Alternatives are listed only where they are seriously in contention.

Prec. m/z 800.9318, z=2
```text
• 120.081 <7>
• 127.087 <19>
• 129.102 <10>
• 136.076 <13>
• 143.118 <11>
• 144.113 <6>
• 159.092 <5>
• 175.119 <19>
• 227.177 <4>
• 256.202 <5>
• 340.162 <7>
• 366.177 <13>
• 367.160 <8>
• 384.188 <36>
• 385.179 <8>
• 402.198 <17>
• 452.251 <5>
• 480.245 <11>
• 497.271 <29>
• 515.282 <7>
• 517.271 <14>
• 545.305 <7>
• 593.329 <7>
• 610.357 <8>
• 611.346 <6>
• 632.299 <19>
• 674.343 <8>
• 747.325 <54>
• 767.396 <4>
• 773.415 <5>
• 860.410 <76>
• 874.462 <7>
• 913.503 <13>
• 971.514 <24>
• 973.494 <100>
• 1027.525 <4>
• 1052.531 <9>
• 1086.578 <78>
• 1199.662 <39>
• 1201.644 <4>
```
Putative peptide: ETK(carb)LLLIDDNLDR, good, 90%
Theoretical neutral mass: 1599.8468 Da; Error: +1.4 ppm; Bonds covered: 8 of 12; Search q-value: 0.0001; Order not fixed by the main ion series: E1-K3, N10-D12
Peak annotations:
y8	973.494
y9	1086.578
y7	860.410
y6	747.325
y10	1199.662
b3-H2O	384.188
b4-H2O	497.271
y1	175.119
y5	632.299
b3	402.198
y4	517.271
b5-H2O	610.357
b4	515.282
internal LL	227.177

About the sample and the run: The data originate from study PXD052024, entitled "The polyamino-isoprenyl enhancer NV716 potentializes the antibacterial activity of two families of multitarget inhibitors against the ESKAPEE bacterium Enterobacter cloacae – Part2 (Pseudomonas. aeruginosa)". Organism(s): Pseudomonas aeruginosa BWHPSA046. Sample details: strain: PAO1; material: total cell lysate; extract: streptavidin enrichment of desthiobiotin-clicked proteins. The proteins underwent trypsin digestion. Spectra from Q Exactive Plus. Fragments with a clear isotope pattern were recalculated as singly charged ions.